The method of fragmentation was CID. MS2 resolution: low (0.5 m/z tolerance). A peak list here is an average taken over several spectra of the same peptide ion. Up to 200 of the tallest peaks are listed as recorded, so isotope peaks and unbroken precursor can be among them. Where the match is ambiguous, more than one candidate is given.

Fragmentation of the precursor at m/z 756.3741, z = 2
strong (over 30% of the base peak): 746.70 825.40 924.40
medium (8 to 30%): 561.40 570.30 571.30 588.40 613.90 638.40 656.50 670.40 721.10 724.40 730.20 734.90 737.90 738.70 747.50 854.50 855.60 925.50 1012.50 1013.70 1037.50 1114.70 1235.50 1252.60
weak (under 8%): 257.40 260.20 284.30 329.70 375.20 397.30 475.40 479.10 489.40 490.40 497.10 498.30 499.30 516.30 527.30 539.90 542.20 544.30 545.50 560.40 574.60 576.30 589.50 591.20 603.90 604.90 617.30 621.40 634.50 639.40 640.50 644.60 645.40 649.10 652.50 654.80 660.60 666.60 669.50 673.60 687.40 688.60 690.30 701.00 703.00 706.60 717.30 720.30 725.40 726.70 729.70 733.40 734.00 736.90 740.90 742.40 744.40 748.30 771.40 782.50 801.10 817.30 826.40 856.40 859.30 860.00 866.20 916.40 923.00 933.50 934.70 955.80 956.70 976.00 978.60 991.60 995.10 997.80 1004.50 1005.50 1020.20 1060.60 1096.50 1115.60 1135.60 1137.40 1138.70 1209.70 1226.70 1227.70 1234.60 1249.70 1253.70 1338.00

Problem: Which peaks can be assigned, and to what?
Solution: y3 +DLK at 375.20, y4 +D at 490.40, y5 +A at 561.40, y6 +Y at 724.40, y7 +T at 825.40, y8 +V at 924.40, y9 +I at 1037.50, y10 +T at 1138.70, b5 at 588.40, b6 +V at 687.40, b10 at 1137.40, y5-NH3 at 544.30, b5-H2O at 570.30, b6-NH3 at 670.40, b7-NH3 at 771.40, b8-H2O at 933.50, b9-H2O at 1004.50, b9-NH3 at 1005.50, b11-NH3 at 1235.50, a5 at 560.40, b11 or y11 at 1252.60, b5 iso1 at 589.50, b6 iso1 at 688.60, y6 iso1 at 725.40, y7 iso1 at 826.40, y8 iso1 at 925.50

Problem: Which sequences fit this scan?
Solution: VC(+57.02)NTIVTYADDLK, 99%

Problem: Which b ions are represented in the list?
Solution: b5, b6 and b10.

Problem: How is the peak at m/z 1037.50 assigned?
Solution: Peak at m/z 1037.50, assigned y9: the last 9 residues (IVTYADDLK), charge 1+.

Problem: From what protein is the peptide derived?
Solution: MAP kinase kinase kinase win1 (win1, O74304), residues 526 to 538.

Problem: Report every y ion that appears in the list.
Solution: y3, y4, y5, y6, y7, y8, y9 and y10.